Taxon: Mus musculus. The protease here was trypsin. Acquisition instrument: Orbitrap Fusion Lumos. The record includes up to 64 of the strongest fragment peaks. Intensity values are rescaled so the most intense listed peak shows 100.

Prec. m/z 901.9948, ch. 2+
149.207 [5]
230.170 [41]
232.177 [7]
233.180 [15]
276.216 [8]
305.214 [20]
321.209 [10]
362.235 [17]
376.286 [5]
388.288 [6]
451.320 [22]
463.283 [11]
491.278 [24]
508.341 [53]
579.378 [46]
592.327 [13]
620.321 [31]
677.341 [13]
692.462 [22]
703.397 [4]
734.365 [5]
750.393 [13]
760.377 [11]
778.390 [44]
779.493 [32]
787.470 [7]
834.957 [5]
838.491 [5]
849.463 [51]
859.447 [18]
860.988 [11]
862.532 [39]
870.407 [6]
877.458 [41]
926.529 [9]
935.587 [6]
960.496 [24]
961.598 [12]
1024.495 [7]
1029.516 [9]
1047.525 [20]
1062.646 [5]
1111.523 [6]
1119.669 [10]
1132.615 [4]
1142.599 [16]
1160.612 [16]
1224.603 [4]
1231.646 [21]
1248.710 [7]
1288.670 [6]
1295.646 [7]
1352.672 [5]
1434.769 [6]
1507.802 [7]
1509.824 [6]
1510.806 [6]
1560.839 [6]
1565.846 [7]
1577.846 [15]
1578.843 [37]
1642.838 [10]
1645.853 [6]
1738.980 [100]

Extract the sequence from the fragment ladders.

With m/z 901.9948 and charge 2+, the precursor has a neutral mass of 1801.975 Da.

Beginning at water plus a proton (19.018), read the y ions from the C-terminus:
y1 451.320: +432.302 = K(+304.21)
y2 508.341: +57.021 = G
y3 579.378: +71.037 = A
y4 692.462: +113.084 = L/I
y5 779.493: +87.031 = S
y6 926.529: +147.036 = M(+15.99)
Gap between the last y ion and the whole peptide (MH+): 876.45 = an unread stretch

b ladder, starting at 1.007 for a proton, read from the N-terminus:
b1 362.235: +361.228 = G with the terminal +304.21
b2 491.278: +129.043 = E
b3 620.321: +129.043 = E
b4 677.341: +57.020 = G
b5 778.390: +101.049 = T
b6 877.458: +99.068 = V
b7 1024.495: +147.037 = M(+15.99)
b8 1111.523: +87.028 = S
b9 1224.603: +113.080 = L/I
b10 1295.646: +71.043 = A
b11 1352.672: +57.026 = G
End of the b ladder to MH+ - H2O: 432.30 = K(+304.21)

Matched to [+304.2071]-GEEGTVM[+15.9949]SLAGK[+304.2071], 1801.974 Da calc. Note that the steps do not separate L from I.

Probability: 0.99
Explained peaks: intact tag at 305.21, b1 at 362.24, y1 at 451.32, a2 at 463.28, b2 at 491.28, y2 at 508.34, y3 at 579.38, b3 at 620.32, b4 at 677.34, y4 at 692.46, a5 at 750.39, b5-H2O at 760.38, b5 at 778.39, y5 at 779.49, a6 at 849.46, b6-H2O at 859.45, y6-CH4SO at 862.53, b6 at 877.46, y6 at 926.53, b7-CH4SO at 960.50, y7-CH4SO at 961.60, b7 at 1024.50, b8-CH4SO at 1047.53, y8-CH4SO at 1062.65, b8 at 1111.52, y9-CH4SO at 1119.67, b9-CH4SO at 1160.61, b9 at 1224.60, b10-CH4SO at 1231.65, y10-CH4SO at 1248.71, b11-CH4SO at 1288.67, b10 at 1295.65, b11 at 1352.67